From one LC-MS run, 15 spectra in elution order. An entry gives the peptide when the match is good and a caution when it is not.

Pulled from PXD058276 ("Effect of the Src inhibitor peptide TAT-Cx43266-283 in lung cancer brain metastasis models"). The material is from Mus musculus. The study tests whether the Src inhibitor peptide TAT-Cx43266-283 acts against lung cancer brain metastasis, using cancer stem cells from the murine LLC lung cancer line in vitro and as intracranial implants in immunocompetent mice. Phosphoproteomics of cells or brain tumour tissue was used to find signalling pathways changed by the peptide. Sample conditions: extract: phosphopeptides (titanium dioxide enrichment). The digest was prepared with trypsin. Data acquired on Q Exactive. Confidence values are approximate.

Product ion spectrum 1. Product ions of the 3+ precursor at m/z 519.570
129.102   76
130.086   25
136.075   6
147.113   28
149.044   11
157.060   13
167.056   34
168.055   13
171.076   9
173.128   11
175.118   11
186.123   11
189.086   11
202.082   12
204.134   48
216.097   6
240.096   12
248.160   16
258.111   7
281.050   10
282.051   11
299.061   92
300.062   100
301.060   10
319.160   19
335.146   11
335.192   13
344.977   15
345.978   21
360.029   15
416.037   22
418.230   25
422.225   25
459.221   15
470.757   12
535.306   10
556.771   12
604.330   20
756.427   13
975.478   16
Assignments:
mz,ion
147.113,y1+ +K
248.160,y2+ +T
335.192,y3+ +S
422.225,y4+ +S
535.306,y5+ +L
129.102,y1-H2O+
130.086,y1-NH3+
604.330,y6-H3PO4+
173.128,a2+
Shortlist: {"ISQHGGSSTS[Phospho]LSSTK": 0.55, "ISQHGGSS[Phospho]TSLSSTK": 0.15, "ISQHGGS[Phospho]STSLSSTK": 0.10}

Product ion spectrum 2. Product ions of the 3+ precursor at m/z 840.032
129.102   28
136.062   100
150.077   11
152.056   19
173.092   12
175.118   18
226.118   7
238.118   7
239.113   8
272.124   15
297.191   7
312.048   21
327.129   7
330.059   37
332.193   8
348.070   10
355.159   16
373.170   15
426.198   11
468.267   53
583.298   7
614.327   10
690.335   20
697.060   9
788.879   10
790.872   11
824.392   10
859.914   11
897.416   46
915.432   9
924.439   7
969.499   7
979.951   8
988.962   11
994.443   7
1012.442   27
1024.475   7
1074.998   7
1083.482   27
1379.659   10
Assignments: no assignments
Shortlist: no confident match

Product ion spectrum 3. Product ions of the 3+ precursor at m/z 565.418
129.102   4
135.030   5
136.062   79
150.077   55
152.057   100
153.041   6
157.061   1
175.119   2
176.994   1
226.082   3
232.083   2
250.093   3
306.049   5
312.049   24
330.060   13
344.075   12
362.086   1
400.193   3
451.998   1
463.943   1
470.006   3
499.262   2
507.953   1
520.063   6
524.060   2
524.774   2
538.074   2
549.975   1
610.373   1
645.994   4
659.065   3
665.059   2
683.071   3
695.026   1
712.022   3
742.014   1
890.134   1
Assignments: no assignments
Shortlist: unknown

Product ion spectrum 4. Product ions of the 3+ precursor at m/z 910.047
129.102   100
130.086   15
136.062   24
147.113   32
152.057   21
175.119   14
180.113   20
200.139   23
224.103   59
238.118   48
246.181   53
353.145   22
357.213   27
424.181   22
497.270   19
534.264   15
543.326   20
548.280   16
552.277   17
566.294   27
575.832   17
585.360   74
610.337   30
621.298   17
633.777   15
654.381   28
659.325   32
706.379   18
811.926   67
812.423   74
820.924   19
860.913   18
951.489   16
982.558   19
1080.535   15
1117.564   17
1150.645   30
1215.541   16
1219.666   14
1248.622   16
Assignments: no assignments
Shortlist: no confident match

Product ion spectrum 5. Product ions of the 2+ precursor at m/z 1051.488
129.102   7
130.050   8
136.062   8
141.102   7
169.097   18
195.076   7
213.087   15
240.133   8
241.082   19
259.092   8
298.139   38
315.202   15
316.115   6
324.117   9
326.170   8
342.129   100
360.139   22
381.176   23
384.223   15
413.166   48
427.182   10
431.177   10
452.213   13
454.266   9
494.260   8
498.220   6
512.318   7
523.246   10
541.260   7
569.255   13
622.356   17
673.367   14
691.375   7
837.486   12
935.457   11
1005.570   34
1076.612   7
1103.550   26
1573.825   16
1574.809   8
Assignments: no assignments
Shortlist: not identified

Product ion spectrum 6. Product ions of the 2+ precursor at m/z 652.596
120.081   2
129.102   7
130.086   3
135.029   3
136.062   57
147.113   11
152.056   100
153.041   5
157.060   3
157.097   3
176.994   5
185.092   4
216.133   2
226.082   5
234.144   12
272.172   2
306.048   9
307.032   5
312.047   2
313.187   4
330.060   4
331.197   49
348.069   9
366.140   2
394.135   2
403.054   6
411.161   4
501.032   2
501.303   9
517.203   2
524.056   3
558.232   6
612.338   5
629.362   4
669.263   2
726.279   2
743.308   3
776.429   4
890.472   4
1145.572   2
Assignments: no assignments
Shortlist: no peptide assigned

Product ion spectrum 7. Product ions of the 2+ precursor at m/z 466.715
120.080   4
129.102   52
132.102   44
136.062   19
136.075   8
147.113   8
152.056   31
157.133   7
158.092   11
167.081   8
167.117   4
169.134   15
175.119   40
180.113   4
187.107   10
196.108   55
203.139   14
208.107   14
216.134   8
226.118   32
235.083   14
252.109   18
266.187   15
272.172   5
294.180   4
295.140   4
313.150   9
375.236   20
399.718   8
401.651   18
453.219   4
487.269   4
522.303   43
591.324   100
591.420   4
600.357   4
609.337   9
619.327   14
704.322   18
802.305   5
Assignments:
mz,ion
175.119,y1+ +R
522.303,y4+ +SFI
158.092,y1-NH3+
591.324,y5-H3PO4+
226.118,b2-H2O+
313.150,b3-H3PO4+
216.134,a2+
120.080,imm(F)
Shortlist: {"KDS[Phospho]SFIR": 0.80}

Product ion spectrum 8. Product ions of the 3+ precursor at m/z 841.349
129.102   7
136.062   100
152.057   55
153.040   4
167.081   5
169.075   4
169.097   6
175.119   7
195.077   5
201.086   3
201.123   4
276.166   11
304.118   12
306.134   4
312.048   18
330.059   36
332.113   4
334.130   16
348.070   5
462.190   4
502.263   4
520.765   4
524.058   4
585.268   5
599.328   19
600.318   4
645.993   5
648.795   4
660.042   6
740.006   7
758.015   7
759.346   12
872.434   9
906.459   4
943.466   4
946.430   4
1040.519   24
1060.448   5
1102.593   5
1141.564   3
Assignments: no assignments
Shortlist: no peptide assigned

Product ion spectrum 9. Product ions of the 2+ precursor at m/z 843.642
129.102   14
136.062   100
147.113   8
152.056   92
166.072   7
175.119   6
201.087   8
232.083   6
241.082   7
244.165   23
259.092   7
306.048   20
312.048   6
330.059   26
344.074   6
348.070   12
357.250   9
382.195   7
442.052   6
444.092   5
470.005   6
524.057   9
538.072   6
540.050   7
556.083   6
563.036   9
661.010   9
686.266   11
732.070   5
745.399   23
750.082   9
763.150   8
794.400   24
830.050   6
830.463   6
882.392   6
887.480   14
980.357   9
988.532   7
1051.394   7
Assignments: no assignments
Shortlist: no confident match

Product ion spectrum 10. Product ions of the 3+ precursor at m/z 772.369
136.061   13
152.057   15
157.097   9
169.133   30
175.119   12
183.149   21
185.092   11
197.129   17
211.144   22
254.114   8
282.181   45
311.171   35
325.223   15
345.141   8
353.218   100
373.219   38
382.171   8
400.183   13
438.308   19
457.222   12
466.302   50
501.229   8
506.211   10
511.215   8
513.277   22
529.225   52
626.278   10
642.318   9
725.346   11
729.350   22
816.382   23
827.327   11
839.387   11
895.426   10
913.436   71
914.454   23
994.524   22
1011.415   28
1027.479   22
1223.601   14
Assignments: no assignments
Shortlist: no reliable match

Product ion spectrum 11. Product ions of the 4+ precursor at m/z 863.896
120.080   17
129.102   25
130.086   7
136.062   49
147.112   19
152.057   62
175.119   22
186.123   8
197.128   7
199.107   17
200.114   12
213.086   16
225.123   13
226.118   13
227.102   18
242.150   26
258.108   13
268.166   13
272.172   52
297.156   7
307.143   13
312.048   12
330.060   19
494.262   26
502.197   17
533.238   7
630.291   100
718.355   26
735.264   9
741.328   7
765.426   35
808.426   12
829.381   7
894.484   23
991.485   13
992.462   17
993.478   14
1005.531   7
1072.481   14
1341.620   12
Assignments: no assignments
Shortlist: unidentified

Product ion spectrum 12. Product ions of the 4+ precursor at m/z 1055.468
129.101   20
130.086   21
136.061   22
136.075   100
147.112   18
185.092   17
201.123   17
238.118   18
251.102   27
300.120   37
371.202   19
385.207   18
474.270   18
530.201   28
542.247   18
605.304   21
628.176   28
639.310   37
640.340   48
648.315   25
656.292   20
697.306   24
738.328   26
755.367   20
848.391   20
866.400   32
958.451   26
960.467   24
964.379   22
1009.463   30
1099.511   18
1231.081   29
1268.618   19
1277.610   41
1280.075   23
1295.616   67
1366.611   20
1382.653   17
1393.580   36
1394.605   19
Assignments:
mz,ion
147.112,y1+ +K
371.202,y3+ +SH
738.328,y6+ +SS[Phospho]L
1393.580,y12+
697.306,y12++
1231.081,b23++
129.101,y1-H2O+
130.086,y1-NH3+
640.340,y6-H3PO4+
755.367,y7-H3PO4+
964.379,y8-NH3+
1295.616,y12-H3PO4+
648.315,y12-H3PO4++
1382.653,y13-H3PO4+
628.176,b5-NH3+
1366.611,b13-NH3+
1009.463,b19-NH3++
1280.075,b24-NH3++
185.092,int(SP)
201.123,int(LS)
251.102,int(YS)
300.120,int(PSD)
542.247,int(PTEVD)
656.292,int(PSDIQD)
136.075,imm(Y)
Shortlist: {"QS[Phospho]PDHPTLGASVLHITENGPTEVDYSPSDIQDSS[Phospho]LSHK": 0.30, "QS[Phospho]PDHPTLGASVLHITENGPTEVDYSPSDIQDS[Phospho]SLSHK": 0.15}

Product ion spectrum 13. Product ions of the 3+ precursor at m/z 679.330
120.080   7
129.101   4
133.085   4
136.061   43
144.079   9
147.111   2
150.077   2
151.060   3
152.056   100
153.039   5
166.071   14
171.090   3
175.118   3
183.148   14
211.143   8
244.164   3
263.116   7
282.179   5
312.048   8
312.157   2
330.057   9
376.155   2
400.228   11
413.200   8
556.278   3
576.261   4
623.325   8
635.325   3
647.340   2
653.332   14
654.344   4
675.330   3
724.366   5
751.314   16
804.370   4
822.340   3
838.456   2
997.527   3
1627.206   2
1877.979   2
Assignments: no assignments
Shortlist: no confident match

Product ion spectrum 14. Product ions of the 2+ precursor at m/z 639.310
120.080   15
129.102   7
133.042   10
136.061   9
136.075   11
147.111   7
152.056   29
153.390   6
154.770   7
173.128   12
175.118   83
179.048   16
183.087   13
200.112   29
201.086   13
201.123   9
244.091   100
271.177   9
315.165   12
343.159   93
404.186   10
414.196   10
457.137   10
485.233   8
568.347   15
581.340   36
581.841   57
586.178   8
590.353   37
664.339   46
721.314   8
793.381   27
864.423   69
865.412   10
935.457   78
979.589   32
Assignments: no assignments
Shortlist: unidentified

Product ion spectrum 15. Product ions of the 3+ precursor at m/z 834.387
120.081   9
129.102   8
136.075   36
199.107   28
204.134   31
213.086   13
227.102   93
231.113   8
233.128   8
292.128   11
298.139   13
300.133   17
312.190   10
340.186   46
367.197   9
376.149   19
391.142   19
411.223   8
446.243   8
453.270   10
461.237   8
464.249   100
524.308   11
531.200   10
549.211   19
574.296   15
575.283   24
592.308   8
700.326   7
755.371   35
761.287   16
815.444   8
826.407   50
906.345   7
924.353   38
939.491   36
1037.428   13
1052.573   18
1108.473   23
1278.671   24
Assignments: no assignments
Shortlist: unidentified